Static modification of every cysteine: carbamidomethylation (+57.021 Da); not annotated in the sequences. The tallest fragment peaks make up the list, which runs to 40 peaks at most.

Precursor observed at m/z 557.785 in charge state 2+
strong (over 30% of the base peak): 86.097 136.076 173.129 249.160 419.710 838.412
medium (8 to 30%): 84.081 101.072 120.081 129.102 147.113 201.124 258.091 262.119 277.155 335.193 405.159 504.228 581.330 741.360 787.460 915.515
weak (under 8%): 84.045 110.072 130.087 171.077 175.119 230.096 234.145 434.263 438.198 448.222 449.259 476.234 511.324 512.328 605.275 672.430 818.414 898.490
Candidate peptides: {"YLPCFVTSK": "99%"}
Mods: only the fixed ones; Chemical formula: C52H79N11O14S; Monoisotopic mass: 1113.5529 Da; Share of listed intensity explained: 84%; Bond coverage: 7 of 8; From protein: Metalloproteinase inhibitor 3 (TIMP3, P35625); Location: 152-160; Organism: Homo sapiens; Residues whose order the peaks leave open: Y1-L2
Fragment ions: 136.08 (immonium Y); 249.16 (a2); 838.41 (y7); 419.71 (y7^2); 173.13 (VT-CO internal); 86.10 (immonium L/I); 120.08 (immonium F); 741.36 (y6); 405.16 (PCF internal); 84.08 (immonium K-NH3); 258.09 (PC internal); 581.33 (y5); 129.10 (y1-H2O); 147.11 (y1); 504.23 (PCFV internal); 201.12 (VT internal); 277.16 (b2); 335.19 (y3); 130.09 (y1-NH3); 230.10 (PC-CO internal); 234.15 (y2); 434.26 (y4); 605.28 (PCFVT internal)

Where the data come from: Taxonomy: Homo sapiens. Experimental condition: material: lung tissue; clinical group: adjacent non-malignant lung tissue; method: nanoLC-MS/MS, Q Exactive Plus, data-dependent, label-free. The peptide ions were fragmented by HCD.